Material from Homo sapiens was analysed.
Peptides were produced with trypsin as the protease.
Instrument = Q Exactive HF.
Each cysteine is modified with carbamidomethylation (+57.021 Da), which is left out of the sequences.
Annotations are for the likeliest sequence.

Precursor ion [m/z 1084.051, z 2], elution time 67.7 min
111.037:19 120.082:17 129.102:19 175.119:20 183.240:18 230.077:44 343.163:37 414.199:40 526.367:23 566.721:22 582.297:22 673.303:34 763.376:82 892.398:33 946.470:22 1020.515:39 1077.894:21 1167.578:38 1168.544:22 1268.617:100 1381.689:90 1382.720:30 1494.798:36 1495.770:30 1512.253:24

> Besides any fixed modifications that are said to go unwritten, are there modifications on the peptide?
Negative.

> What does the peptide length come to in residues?
Its length is 19 residues.

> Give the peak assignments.
175.119 = y1 +R, 763.376 = y7, 1020.515 = y9 +KE, 1167.578 = y10 +F, 1268.617 = y11 +T, 1381.689 = y12 +L, 1494.798 = y13 +I, 230.077 = b2 +DN, 343.163 = b3 +I, 414.199 = b4 +A, 673.303 = b6 +CV, 120.082 = immonium F

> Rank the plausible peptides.
DNIACVILTFKEPFGTEGR (near certain)